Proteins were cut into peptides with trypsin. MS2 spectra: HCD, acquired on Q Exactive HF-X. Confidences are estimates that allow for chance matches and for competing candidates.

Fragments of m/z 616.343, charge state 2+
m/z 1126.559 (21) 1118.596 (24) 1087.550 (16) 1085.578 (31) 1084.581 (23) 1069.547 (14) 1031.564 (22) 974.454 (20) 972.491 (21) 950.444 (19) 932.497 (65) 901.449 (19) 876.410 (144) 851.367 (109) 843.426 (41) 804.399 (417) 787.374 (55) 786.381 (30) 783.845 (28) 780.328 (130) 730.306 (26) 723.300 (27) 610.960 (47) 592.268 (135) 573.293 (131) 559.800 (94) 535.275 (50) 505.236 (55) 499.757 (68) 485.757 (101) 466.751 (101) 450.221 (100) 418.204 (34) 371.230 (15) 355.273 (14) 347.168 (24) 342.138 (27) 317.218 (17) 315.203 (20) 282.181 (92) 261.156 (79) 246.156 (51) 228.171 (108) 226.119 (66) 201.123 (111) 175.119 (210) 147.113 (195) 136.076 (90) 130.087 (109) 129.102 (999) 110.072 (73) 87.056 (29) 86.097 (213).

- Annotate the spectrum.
  Imm-L/I 86.10
Imm-N 87.06
y1-18 129.10
y1-17 130.09
y1 147.11
b2 201.12
y2 261.16
b3-18 282.18
internal-SVK 315.20
y8(2+) 466.75
y10(2+) 559.80
y7-17 787.37
y7 804.40
y8 932.50
y9 1031.56
b10 1085.58
y10 1118.60

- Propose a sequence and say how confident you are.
  ISVKPQNGFNK, confident

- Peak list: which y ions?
  y1, y2, y7, y8, y9 and y10.

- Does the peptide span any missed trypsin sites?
  None were missed.